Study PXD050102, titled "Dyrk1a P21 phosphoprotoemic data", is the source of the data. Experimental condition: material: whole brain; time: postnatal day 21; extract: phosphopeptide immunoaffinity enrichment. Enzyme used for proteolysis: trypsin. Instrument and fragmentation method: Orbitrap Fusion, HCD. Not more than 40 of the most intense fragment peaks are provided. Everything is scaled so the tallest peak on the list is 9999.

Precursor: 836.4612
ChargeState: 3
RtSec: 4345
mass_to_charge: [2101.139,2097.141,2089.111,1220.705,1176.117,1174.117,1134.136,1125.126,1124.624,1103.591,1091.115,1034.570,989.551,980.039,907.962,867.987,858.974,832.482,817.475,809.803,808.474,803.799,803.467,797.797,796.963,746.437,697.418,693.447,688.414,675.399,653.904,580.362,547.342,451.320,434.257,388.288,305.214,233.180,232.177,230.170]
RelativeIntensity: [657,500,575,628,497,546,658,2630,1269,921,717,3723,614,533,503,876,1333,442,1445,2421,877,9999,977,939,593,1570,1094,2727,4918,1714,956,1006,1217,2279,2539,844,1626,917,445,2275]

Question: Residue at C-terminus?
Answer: K (lysine).

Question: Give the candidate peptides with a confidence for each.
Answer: (tmtpro)-ELQAAGK(tmtpro)S(ph)PEDLEK(tmtpro)
Conf.: high

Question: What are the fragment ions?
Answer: 305.214 [whole tag], 434.257 [b(1)], 451.320 [y(1)], 547.342 [b(2)], 580.362 [y(2)], 653.904 [b(7)^2+], 675.399 [b(3)], 688.414 [b(8)-H3PO4^2+], 693.447 [y(3)], 746.437 [b(4)], 796.963 [y(9)-H3PO4^2+], 803.799 [prec-H3PO4^3+], 808.474 [y(4)], 817.475 [b(5)], 832.482 [y(10)-H3PO4^2+], 858.974 [b(11)-H3PO4^2+], 907.962 [b(11)^2+], 980.039 [b(13)-H3PO4^2+], 1034.570 [y(6)], 1103.591 [y(7)-H3PO4]

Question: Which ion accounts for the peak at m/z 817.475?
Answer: The ion b(5) gives the peak at m/z 817.475; it corresponds to the first 5 residues (ELQAA), charge 1+.

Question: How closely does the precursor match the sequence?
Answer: A theoretical m/z of 836.4573 puts the error at +4.6 ppm.

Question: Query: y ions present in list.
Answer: y1, y2, y3, y4 and y6.